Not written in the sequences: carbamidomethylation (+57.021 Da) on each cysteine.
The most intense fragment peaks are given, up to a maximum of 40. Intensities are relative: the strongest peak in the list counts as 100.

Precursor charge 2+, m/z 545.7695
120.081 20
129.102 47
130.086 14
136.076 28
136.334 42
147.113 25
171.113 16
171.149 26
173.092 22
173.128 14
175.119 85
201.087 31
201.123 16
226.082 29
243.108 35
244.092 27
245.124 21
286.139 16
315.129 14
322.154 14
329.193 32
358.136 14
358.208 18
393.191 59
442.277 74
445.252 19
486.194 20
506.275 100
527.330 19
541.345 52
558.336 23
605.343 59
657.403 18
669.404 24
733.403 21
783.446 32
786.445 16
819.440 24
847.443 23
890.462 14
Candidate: (+43.01)-AENQVLAM(+15.99)R
Assignment confidence: high, 90%
PTMs: carbamylation on the N-terminus and oxidation on M8
Chemical formula: C43H75N15O16S
Calculated mass: 1089.5237 Da
Precursor error: +0.7 ppm
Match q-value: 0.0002
Protein: B-cell receptor-associated protein 31 (BCAP31, P51572)
Organism: Homo sapiens
Observed mass: 1089.524 Da
Matched peaks: 175.12 -> y1; 226.08 -> b2-H2O; 244.09 -> b2; 322.15 -> y2; 329.19 -> y3-CH4SO; 358.14 -> b3; 393.19 -> y3; 442.28 -> y4-CH4SO; 486.19 -> b4; 506.28 -> y4; 541.35 -> y5-CH4SO; 605.34 -> y5; 669.40 -> y6-CH4SO; 733.40 -> y6; 783.45 -> y7-CH4SO; 847.44 -> y7

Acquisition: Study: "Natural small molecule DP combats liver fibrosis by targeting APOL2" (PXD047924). Sample origin: Homo sapiens. Sample details: strain: LX-2; material: hepatic stellate cells (live-cell labeling); comparison: 20 µM DP-PT probe versus 20 µM DP-PT probe plus 100 µM DP. Proteolysis: trypsin. Measured on Q Exactive (HCD).